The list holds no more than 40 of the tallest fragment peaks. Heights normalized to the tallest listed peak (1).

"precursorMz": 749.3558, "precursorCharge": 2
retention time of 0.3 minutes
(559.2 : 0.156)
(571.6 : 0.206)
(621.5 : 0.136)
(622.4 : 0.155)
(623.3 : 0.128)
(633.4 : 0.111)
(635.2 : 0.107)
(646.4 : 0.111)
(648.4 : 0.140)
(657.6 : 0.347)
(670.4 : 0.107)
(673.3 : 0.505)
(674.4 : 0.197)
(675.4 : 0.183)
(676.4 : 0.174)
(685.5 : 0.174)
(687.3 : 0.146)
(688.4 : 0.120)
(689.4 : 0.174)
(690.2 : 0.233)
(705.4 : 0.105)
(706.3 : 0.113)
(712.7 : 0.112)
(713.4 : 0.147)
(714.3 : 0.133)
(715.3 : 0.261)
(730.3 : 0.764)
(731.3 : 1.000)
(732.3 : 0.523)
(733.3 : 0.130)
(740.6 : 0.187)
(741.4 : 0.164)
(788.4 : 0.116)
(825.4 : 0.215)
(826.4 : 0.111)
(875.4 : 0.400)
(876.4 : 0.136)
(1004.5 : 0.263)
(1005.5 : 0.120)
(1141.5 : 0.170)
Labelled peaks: y4 = 559.2, y11^2+ = 657.6, y5 = 673.3, y5 isotope = 674.4, parent-H2O^2+ = 740.6, y6 = 788.4, b8 = 825.4, b8 isotope = 826.4, y7 = 875.4, y7 isotope = 876.4, y8 = 1004.5, y8 isotope = 1005.5, y9 = 1141.5
Candidate: ALATHESDNQQQR (confidence 99%)
Modified residues: none
Backbone bonds with an ion: 7 of 12

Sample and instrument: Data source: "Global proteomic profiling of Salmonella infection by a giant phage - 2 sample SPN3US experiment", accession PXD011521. Peptides were produced with trypsin as the protease. Analysis was carried out on LTQ Orbitrap Velos. Low-resolution MS/MS; allow 0.5 m/z on fragment masses.